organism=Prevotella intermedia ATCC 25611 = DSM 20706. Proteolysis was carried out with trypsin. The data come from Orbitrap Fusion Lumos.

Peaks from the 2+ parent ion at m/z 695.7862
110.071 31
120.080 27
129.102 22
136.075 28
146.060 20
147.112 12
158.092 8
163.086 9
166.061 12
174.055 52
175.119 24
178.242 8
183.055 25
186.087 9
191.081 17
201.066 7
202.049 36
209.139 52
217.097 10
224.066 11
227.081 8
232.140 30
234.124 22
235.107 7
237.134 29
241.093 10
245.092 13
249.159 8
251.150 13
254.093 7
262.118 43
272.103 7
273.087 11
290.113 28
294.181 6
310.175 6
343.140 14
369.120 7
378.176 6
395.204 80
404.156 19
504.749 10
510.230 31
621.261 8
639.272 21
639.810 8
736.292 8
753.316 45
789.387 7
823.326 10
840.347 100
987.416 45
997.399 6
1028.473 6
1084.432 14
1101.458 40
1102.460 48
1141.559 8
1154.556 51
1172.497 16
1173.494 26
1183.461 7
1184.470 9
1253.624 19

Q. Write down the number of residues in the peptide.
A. Number of residues: 11.

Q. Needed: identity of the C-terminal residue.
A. R, arginine.

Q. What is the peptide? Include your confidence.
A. W[+31.9898]ANFSNEDYGR, fairly high, 90%

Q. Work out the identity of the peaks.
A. imm F 120.080 | imm Y 136.075 | y1-NH3 158.092 | y1 175.119 | internal AN 186.087 | a1 191.081 | internal FS-H2O 217.097 | y2 232.140 | internal FS 235.107 | a2 262.118 | b2-H2O 272.103 | b2 290.113 | y3-NH3 378.176 | y3 395.204 | b3 404.156 | y4 510.230 | y5-H2O 621.261 | y5 639.272 | y6-NH3 736.292 | y6 753.316 | y7-NH3 823.326 | y7 840.347 | y8 987.416 | y9-NH3 1084.432 | y9 1101.458 | y9 isotope 1102.460 | y10 1172.497